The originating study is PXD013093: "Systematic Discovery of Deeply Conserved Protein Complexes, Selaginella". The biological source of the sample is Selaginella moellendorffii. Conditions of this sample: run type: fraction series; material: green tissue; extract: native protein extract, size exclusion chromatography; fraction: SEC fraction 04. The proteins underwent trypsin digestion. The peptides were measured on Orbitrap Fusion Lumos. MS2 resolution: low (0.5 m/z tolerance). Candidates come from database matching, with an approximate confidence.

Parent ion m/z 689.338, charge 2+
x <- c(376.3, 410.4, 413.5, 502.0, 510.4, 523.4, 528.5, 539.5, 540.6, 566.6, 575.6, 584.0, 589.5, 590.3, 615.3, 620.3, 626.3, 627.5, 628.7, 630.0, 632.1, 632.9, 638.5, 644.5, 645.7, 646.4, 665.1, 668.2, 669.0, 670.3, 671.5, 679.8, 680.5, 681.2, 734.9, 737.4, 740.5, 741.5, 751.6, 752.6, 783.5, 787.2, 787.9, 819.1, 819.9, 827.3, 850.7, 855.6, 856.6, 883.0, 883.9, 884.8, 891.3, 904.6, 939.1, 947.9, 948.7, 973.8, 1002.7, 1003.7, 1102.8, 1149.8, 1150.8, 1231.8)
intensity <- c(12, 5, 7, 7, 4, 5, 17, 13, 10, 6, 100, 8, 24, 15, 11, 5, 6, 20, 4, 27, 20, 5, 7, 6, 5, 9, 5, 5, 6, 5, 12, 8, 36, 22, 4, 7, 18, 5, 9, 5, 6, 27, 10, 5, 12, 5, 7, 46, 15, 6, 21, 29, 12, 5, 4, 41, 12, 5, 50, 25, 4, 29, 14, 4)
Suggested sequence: DIFFDLVDHEK
Reliability: very high, 99%
Modifications: none | Elemental formula: C64H92N14O20 | Bonds covered: 10 of 10 | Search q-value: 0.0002 | Observed mass: 1376.661 Da | Order not shown by the fragments: none
Assignments: 376.3 b3, 413.5 y3, 502.0 y8 2+, 510.4 y4-H2O, 523.4 b4, 528.5 y4, 575.6 y9 2+, 620.3 b5-H2O, 627.5 y5, 628.7 y5 13C, 632.1 y10 2+, 638.5 b5, 680.5 prec-H2O 2+, 740.5 y6, 741.5 y6 13C, 751.6 b6, 752.6 b6 13C, 850.7 b7, 855.6 y7, 856.6 y7 13C, 1002.7 y8, 1003.7 y8 13C, 1102.8 b9, 1149.8 y9, 1150.8 y9 13C, 1231.8 b10